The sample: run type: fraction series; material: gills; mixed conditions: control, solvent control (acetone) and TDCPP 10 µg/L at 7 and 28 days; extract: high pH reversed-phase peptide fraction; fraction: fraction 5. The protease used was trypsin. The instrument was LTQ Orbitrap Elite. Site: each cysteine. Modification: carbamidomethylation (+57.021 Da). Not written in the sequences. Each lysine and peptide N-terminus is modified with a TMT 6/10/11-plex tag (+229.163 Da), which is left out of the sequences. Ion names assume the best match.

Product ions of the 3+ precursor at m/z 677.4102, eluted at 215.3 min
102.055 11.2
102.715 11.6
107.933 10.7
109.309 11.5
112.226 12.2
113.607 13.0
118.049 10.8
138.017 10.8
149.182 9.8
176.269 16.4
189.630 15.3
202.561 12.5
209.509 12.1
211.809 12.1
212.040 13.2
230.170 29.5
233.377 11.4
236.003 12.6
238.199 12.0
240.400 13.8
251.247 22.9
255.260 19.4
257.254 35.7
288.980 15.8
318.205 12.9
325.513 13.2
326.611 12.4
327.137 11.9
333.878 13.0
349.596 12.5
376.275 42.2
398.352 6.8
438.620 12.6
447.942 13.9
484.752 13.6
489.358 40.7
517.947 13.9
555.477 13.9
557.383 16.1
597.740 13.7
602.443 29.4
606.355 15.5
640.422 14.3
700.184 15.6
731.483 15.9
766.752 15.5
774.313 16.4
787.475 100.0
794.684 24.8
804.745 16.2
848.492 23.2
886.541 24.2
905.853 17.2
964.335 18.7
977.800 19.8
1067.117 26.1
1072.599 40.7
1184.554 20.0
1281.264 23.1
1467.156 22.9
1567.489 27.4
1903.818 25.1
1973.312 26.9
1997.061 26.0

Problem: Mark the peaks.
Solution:
376.28 y1
489.36 y2
602.44 y3
731.48 y4
557.38 b3
787.48 b5
886.54 b6
1072.60 b8
640.42 b4-18
102.06 imm E
230.17 tag ion

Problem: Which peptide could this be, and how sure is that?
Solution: LTLTEVADLNELLK
Probability correct: 99%

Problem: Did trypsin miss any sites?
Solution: None were missed.